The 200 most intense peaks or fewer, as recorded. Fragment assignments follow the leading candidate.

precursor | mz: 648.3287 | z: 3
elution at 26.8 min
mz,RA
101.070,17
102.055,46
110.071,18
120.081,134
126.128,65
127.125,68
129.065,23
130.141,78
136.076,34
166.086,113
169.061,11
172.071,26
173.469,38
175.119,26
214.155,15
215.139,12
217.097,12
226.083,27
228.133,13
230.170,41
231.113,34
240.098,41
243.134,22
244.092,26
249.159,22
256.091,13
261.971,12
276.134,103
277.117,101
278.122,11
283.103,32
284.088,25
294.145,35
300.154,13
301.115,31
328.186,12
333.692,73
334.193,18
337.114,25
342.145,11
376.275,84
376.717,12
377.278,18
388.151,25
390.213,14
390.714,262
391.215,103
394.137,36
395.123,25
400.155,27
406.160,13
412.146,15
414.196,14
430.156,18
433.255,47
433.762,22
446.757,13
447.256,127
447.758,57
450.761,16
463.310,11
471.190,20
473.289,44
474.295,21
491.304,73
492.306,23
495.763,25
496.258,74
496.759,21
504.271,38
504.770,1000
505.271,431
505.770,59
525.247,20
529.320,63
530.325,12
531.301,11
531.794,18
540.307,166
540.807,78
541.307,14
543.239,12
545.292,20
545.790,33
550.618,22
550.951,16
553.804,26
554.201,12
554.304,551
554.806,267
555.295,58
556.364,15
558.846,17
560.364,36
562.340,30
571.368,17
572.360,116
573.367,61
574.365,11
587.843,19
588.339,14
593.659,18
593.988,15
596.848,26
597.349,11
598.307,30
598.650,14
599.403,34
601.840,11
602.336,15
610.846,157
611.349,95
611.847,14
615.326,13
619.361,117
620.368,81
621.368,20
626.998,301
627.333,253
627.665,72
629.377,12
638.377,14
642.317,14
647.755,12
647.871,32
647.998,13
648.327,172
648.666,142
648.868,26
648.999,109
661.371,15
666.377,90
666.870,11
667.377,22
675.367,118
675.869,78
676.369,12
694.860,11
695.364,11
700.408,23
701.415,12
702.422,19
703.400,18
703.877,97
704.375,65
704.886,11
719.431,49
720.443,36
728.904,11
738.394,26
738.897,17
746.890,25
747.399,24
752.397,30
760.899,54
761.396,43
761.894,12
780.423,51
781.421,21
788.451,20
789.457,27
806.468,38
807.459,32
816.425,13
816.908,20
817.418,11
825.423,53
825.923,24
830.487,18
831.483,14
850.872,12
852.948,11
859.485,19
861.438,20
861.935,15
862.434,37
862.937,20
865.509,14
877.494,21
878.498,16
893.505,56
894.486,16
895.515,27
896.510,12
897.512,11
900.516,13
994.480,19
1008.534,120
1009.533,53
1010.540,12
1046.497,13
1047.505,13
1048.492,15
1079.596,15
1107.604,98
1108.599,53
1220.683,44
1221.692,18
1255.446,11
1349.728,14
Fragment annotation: 166.086: y1 +F, 294.145: y2 +Q, 529.320: b3 +(tmt)-LGE, 666.377: b4 +H, 333.692: b4(2+), 780.423: b5 +N, 390.714: b5(2+), 893.505: b6 +I, 447.256: b6(2+), 1008.534: b7 +D, 504.770: b7(2+), 1107.604: b8 +V, 554.304: b8(2+), 1220.683: b9 +L, 610.846: b9(2+), 1349.728: b10 +E, 675.367: b10(2+), 703.877: b11(2+) +G, 760.899: b12(2+) +N, 825.423: b13(2+) +E, 276.134: y2-18, 277.117: y2-17, 406.160: y3-17, 495.763: b7-18(2+), 496.258: b7-17(2+), 545.790: b8-17(2+), 601.840: b9-18(2+), 602.336: b9-17(2+), 816.908: b13-17(2+), 865.509: a6, 648.327: precursor(3+), 172.071: int(GN), 215.139: int(LE-28), 226.083: int(NE-18), 228.133: int(NI), 243.134: int(LE), 244.092: int(NE), 283.103: int(EGN-18), 300.154: int(LEG), 301.115: int(EGN), 328.186: int(IDV), 414.196: int(LEGN), 430.156: int(EGNE), 101.070: imm(Q), 102.055: imm(E), 110.071: imm(H), 120.081: imm(F), 230.170: cleaved tag, 126.128: reporter, 127.125: reporter, 130.141: reporter, 278.122: y2-17+i, 334.193: b4(2+)+i, 391.215: b5(2+)+i, 447.758: b6(2+)+i, 496.759: b7-17(2+)+i, 505.271: b7(2+)+i, 505.770: b7(2+)+2i, 530.325: b3+i, 554.806: b8(2+)+i, 611.349: b9(2+)+i, 611.847: b9(2+)+2i, 648.666: precursor(3+)+i, 648.999: precursor(3+)+2i, 667.377: b4+i, 675.869: b10(2+)+i, 676.369: b10(2+)+2i, 704.375: b11(2+)+i, 761.396: b12(2+)+i, 761.894: b12(2+)+2i, 781.421: b5+i, 825.923: b13(2+)+i, 1009.533: b7+i, 1010.540: b7+2i, 1108.599: b8+i, 1221.692: b9+i
Candidate peptides:
1. (tmt)-LGEHNIDVLEGNEQF (almost certain)
Modified residues: a TMT 6/10/11-plex tag on the N-terminus | Chemical formula: C82[13C]4H132N21[15N]O29 | Theoretical neutral mass: 1941.9635 Da | Precursor mass error: +0.4 ppm | Source protein: Trypsin (P00761) | Position in protein: 58-72 | Termini: one end was not made by the enzyme | Residues the ladder does not order: L1-E3

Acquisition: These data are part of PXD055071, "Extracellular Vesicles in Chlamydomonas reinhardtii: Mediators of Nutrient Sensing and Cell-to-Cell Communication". This sample is of Chlamydomonas reinhardtii origin. Conditions of this sample: material: extracellular vesicles from culture medium. Protein cleavage by trypsin. How were the spectra acquired? On Orbitrap Fusion, using HCD.